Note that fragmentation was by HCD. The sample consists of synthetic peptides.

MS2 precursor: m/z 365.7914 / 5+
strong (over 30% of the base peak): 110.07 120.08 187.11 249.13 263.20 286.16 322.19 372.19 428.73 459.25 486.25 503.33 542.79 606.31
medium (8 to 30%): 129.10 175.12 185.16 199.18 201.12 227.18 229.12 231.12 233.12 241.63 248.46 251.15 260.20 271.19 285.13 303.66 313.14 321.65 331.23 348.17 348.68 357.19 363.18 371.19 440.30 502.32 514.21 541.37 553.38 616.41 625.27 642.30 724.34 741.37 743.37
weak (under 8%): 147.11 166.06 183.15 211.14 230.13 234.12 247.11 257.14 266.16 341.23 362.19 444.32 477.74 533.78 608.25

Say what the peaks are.
175.12 = y1 +R, 322.19 = y2 +F, 459.25 = y3 +H, 230.13 = y3^2+, 606.31 = y4 +F, 303.66 = y4^2+, 743.37 = y5 +H, 372.19 = y5^2+, 248.46 = y5^3+, 428.73 = y6^2+ +L, 286.16 = y6^3+, 486.25 = y7^2+ +D, 542.79 = y8^2+ +L, 362.19 = y8^3+, 266.16 = b2 +KH, 642.30 = b5 +NFD, 321.65 = b5^2+, 741.37 = b6 +V, 371.19 = b6^2+, 477.74 = y7-NH3^2+, 533.78 = y8-H2O^2+, 249.13 = b2-NH3, 363.18 = b3-NH3, 625.27 = b5-NH3, 313.14 = b5-NH3^2+, 724.34 = b6-NH3, 201.12 = int LD-CO, 229.12 = int LD, 251.15 = int LH, 257.14 = int HF-CO, 285.13 = int HF, 514.21 = int HNFD, 110.07 = Imm-H, 120.08 = Imm-F

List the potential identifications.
{"KHNFDVLDLHFHFR": "99%"}